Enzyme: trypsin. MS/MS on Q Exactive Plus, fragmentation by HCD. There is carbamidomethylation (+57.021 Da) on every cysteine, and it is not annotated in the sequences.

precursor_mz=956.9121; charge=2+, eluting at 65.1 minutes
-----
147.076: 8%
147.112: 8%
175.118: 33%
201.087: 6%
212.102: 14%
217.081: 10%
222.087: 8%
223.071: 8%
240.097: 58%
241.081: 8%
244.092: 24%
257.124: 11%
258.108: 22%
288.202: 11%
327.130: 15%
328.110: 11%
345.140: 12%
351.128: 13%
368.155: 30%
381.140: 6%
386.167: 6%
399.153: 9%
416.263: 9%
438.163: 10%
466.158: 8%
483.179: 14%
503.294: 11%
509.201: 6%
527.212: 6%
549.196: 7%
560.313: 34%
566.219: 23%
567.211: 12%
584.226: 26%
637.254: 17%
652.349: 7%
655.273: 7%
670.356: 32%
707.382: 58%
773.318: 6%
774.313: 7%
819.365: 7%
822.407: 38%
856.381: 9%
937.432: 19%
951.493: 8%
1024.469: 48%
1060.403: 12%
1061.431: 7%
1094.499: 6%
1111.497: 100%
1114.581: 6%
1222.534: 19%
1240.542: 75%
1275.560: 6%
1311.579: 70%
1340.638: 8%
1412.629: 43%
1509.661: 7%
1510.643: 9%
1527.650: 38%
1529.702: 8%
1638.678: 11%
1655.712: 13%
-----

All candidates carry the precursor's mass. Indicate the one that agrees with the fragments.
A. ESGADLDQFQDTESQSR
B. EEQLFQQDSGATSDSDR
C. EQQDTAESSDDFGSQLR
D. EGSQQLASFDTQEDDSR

C

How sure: very high, 99%
Annotation:
175.12,y_1+
201.09,int AE
217.08,int DT
240.10,b_2-H2O+
241.08,b_2-NH3+
244.09,int QD
257.12,int QQ
258.11,b_2+
288.20,y_2+
327.13,int QDT-H2O
345.14,int QDT
368.16,b_3-H2O+
386.17,b_3+
416.26,y_3+
483.18,b_4-H2O+
503.29,y_4+
560.31,y_5+
584.23,b_5-H2O+
655.27,b_6-H2O+
707.38,y_6+
822.41,y_7+
937.43,y_8+
1024.47,y_9+
1111.50,y_10+
1222.53,y_11-H2O+
1240.54,y_11+
1311.58,y_12+
1412.63,y_13+
1510.64,y_14-NH3+
1527.65,y_14+
1638.68,y_15-NH3+
1655.71,y_15+